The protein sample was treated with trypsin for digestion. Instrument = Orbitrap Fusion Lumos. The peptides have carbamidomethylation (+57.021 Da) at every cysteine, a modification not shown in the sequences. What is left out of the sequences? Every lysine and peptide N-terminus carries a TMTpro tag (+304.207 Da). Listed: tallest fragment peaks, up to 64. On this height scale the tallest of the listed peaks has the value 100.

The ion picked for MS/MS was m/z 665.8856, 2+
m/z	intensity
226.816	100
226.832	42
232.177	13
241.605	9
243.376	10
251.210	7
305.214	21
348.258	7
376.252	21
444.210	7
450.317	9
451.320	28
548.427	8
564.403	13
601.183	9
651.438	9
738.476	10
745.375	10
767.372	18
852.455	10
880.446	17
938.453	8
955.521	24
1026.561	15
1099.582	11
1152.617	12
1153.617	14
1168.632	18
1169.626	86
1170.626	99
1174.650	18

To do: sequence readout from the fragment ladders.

The precursor, m/z 665.8856 with charge state 2+, has neutral mass 1329.757 Da.

From a start of water plus a proton (19.018), the y ions read from the C-terminal end:
y1 451.320: +432.302 = K(+304.21)
y2 564.403: +113.083 = L/I
y3 651.438: +87.035 = S
y4 738.476: +87.038 = S
y6 955.521: +217.045 = a gap that may be C(+57.02) + G (this step gives no order)
From the last y ion to the intact peptide (MH+): 375.24 = A with the terminal +304.21

b series, read from the N-terminus, beginning at a proton (1.007):
b1 376.252: +375.245 = A with the terminal +304.21
b 767.372: +391.120 = a gap (residues unknown)
b 880.446: +113.074 = L/I
From the last b ion to the whole peptide (MH+, less water): 432.31 = K(+304.21)

That gives A[217.045]SSLK; these steps do not settle the rest. L = Leu or Ile.

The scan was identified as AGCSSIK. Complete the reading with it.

217.045 = GC[+57.0215] (calculated 217.052)
Calculated mass 1329.757 Da; observed 1329.757 Da.

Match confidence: high, 99%
Fragment annotation: y1 (451.320) | y2 (564.403) | y3 (651.438) | y4 (738.476) | y6 (955.521) | b1 (376.252) | b5 (767.372) | b6 (880.446) | a1 (348.258) | a6 (852.455) | tag ion (305.214)